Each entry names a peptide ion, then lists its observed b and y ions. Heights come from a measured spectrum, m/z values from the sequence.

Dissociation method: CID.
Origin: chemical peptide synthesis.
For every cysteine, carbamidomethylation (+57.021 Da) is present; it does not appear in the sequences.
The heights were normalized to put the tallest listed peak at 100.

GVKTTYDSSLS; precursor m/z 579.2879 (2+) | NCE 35
219.134:5 [y2]
285.192:4 [b3]
306.166:3 [y3]
386.240:3 [b4]
393.198:5 [y4]
426.709:2 [b8++]
470.225:5 [b9++]
487.287:11 [b5]
501.243:3 [y9++]
508.225:38 [y5]
526.767:100 [b10++]
550.777:2 [y10++]
650.351:22 [b6]
671.288:11 [y6]
765.378:20 [b7]
772.336:3 [y7]
852.410:12 [b8]
873.384:19 [y8]
939.442:27 [b9]
1001.479:10 [y9]
1052.526:10 [b10]

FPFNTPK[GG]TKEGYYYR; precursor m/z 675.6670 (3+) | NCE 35
245.128:18 [b2]
338.182:3 [y2]
392.197:9 [b3]
473.743:6 [b7++]
489.738:12 [y7++]
501.246:15 [y3]
506.240:9 [b4]
540.261:12 [y8++]
588.314:39 [b9++]
607.287:12 [b5]
652.835:9 [b10++]
661.330:27 [y9++]
664.309:33 [y4]
709.857:91 [y10++]
721.330:27 [y5]
760.381:67 [y11++]
762.878:3 [b12++]
817.402:64 [y12++]
844.409:6 [b13++]
850.373:30 [y6]
890.936:100 [y13++]
925.941:6 [b14++]
939.463:18 [y14++]
946.478:6 [b7]
978.468:6 [y7]
1047.526:3 [b8]
1079.516:6 [y8]

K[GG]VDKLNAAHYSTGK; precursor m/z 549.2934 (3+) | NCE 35
204.134:4 [y2]
229.124:3 [b3++]
305.182:9 [y3]
342.214:27 [b2]
346.672:83 [y6++]
349.713:11 [b5++]
382.190:29 [y7++]
392.214:32 [y4]
406.735:12 [b6++]
417.709:10 [y8++]
442.253:21 [b7++]
457.241:24 [b3]
474.730:28 [y9++]
477.772:31 [b8++]
531.272:97 [y10++]
555.277:32 [y5]
585.336:32 [b4]
595.320:35 [y11++]
627.833:36 [b10++]
652.833:89 [y12++]
671.349:22 [b11++]
692.336:100 [y6]
698.420:48 [b5]
702.367:35 [y13++]
721.873:12 [b12++]
750.384:43 [b13++]
763.373:34 [y7]
812.462:11 [b6]
834.410:17 [y8]
883.500:13 [b7]
948.453:5 [y9]
954.537:27 [b8]
1061.537:3 [y10]
1091.596:1 [b9]

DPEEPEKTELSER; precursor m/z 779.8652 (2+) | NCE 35
342.130:1 [b3]
471.172:2 [b4]
504.278:2 [y4]
544.783:2 [y9++]
609.304:8 [y10++]
633.320:1 [y5]
673.825:3 [y11++]
722.352:100 [y12++]
734.368:3 [y6]
862.463:2 [y7]
1088.558:14 [y9]
1217.601:1 [y10]

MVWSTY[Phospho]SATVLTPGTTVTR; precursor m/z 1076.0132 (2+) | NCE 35
476.283:2 [y4]
634.352:2 [y6]
731.405:100 [y7]
832.452:69 [y8]
848.305:3 [b6]
935.337:1 [b7]
945.536:82 [y9]
960.959:6 [y17++]
1006.374:5 [b8]
1010.493:1 [y18++]
1044.605:15 [y10]
1107.422:5 [b9]
1145.652:8 [y11]
1206.490:18 [b10]
1216.690:4 [y12]
1303.722:8 [y13]
1319.574:25 [b11]
1420.622:24 [b12]
1546.751:2 [y14]
1734.831:1 [y16]

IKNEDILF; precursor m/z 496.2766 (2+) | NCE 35
166.086:38 [y1]
242.186:5 [b2]
279.170:25 [y2]
357.195:2 [b6++]
392.254:4 [y3]
413.737:20 [b7++]
439.735:2 [y7++]
485.272:7 [b4]
507.281:2 [y4]
600.299:8 [b5]
713.383:40 [b6]
750.367:7 [y6]
826.467:100 [b7]
878.462:2 [y7]

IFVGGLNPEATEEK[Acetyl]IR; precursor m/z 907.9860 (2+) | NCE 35
288.203:1 [y2]
458.309:2 [y3]
474.271:4 [b5]
557.791:2 [y9++]
587.351:11 [y4]
614.812:1 [y10++]
701.398:19 [b7]
716.394:6 [y5]
728.376:8 [y13++]
777.910:23 [y14++]
817.441:13 [y6]
851.444:3 [y15++]
888.479:7 [y7]
927.493:2 [b9]
998.531:4 [b10]
1017.521:4 [y8]
1099.578:2 [b11]
1114.574:100 [y9]
1228.621:39 [b12]
1341.701:4 [y11]
1357.663:1 [b13]
1398.722:6 [y12]
1455.744:8 [y13]
1527.769:2 [b14]
1554.812:2 [y14]
1640.853:2 [b15]

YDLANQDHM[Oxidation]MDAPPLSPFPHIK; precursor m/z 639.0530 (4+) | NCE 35
199.132:1 [y3++]
260.197:2 [y2]
279.098:13 [b2]
345.871:1 [y9+++]
369.719:34 [y6++]
392.182:5 [b3]
397.256:4 [y3]
401.901:4 [y11+++]
413.235:23 [y7++]
440.243:1 [y12+++]
463.219:6 [b4]
469.777:3 [y8++]
479.207:2 [b8++]
494.309:19 [y4]
518.303:2 [y9++]
552.724:13 [b9++]
566.829:29 [y10++]
577.262:12 [b5]
602.348:15 [y11++]
616.964:21 [y16+++]
618.245:7 [b10++]
659.861:5 [y12++]
675.758:8 [b11++]
697.664:23 [y18+++]
705.320:5 [b6]
711.277:42 [b12++]
721.343:31 [y19+++]
725.382:4 [y13++]
738.430:59 [y6]
759.803:100 [b13++]
765.338:5 [b20+++]
797.380:14 [y21+++]
798.899:7 [y14++]
803.033:6 [b21+++]
808.329:15 [b14++]
820.347:5 [b7]
825.462:26 [y7]
864.871:48 [b15++]
867.429:4 [y15++]
908.387:33 [b16++]
938.546:4 [y8]
957.406:1 [b8]
988.971:1 [y17++]
1030.448:5 [b18++]
1035.599:7 [y9]
1132.651:2 [y10]
1421.546:4 [b12]

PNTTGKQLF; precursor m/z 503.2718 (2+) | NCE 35
166.086:31 [y1]
212.103:42 [b2]
279.170:18 [y2]
296.676:3 [y5++]
300.161:2 [b6++]
313.151:26 [b3]
347.200:5 [y6++]
364.190:5 [b7++]
397.724:11 [y7++]
407.229:72 [y3]
414.198:17 [b4]
420.732:100 [b8++]
454.745:5 [y8++]
471.220:15 [b5]
535.324:6 [y4]
592.345:29 [y5]
599.315:28 [b6]
693.393:43 [y6]
727.373:23 [b7]
794.441:55 [y7]
840.457:37 [b8]
908.484:15 [y8]

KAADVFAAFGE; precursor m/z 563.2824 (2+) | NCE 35
205.082:21 [y2]
352.150:30 [y3]
386.203:3 [b4]
423.187:12 [y4]
461.245:6 [b9++]
485.272:61 [b5]
489.756:15 [b10++]
494.225:24 [y5]
632.340:24 [b6]
641.293:27 [y6]
703.377:18 [b7]
740.361:6 [y7]
774.414:55 [b8]
921.483:100 [b9]
978.504:18 [b10]